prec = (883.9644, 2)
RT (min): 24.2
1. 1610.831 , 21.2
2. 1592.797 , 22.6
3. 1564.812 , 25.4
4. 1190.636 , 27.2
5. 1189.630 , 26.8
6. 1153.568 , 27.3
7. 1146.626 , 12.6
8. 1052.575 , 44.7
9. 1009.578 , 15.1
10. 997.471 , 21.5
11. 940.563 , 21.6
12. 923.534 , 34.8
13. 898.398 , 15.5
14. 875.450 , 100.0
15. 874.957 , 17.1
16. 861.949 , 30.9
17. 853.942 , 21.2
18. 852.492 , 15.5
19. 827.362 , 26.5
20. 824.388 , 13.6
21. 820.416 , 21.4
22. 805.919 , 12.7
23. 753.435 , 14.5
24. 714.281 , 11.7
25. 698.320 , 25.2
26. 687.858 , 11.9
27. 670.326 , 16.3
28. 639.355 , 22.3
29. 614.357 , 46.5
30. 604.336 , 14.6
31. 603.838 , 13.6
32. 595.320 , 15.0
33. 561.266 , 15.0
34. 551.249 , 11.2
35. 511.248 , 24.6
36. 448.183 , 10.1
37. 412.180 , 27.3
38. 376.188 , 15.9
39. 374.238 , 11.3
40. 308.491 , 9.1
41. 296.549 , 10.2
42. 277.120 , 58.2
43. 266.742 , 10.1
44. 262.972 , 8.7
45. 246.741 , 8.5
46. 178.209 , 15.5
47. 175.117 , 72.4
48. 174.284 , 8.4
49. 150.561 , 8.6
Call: IM(diox)VNAHEAVRPTGIAR, very likely
PTMs: dioxidation on M2
Backbone bonds with an ion: 10 of 15
Residues whose order the peaks leave open: I1-M2, P11-A15
Fragment annotation: 175.117 y1, 277.120 b2, 376.188 b3, 448.183 int(M(diox)VNA), 561.266 b5, 595.320 y11-NH3 2+, 603.838 y11 2+, 604.336 y11 2+ isotope, 614.357 y6, 639.355 y12 2+, 670.326 a6, 687.858 y13-NH3 2+, 698.320 b6, 753.435 y7-NH3, 827.362 b7, 852.492 y8-NH3, 874.957 p-H2O 2+, 875.450 p-NH3 2+, 898.398 b8, 923.534 y9-NH3, 940.563 y9, 997.471 b9, 1052.575 y10-NH3, 1153.568 b10, 1189.630 y11-NH3, 1190.636 y11-NH3 isotope, 1564.812 a15, 1592.797 b15

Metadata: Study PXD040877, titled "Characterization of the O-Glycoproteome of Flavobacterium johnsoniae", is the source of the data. Species: Flavobacterium johnsoniae UW101. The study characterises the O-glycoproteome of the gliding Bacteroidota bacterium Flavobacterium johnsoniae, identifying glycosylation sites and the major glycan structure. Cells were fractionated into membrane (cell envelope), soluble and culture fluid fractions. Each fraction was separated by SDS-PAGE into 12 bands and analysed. Digestion protease: trypsin. What were the spectra measured on? Orbitrap Fusion Lumos.